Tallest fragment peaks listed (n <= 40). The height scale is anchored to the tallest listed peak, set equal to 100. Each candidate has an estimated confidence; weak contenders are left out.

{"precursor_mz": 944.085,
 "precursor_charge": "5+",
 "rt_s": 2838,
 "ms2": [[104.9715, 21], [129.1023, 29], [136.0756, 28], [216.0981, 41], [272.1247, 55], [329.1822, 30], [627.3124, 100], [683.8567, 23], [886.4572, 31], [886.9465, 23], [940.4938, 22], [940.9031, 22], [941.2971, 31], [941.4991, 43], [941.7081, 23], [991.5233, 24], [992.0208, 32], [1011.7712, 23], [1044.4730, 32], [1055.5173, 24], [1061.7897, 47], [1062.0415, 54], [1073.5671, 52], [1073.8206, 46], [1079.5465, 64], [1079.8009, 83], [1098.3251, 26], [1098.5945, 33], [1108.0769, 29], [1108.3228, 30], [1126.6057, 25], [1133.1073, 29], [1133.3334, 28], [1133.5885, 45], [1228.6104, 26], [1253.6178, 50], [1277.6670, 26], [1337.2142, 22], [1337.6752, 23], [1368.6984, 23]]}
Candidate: STTLASIVDFINQDRHDHIITLEDPIEYLIPSKNC[+71.0371]HVNQR
How sure: doubtful
Marked peaks:
136.0756 → imm. Y
272.1247 → b_3-H2O
627.3124 → y_10^2
683.8567 → y_11^2
886.4572 → y_14^2
940.4938 → prec-H2O^5
991.5233 → y_16^2
992.0208 → y_16^2+i
1253.6178 → y_10

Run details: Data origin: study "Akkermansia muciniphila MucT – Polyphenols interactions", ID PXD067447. Organism of origin: Akkermansia muciniphila ATCC BAA-835. Conditions of this sample: strain: MucT (ATCC BAA-835); material: cells; medium: basal medium; treatment: vehicle control; time: 12 h. Proteins were digested with trypsin. The fragmentation method was HCD, and the measurements were made on Orbitrap Exploris 480.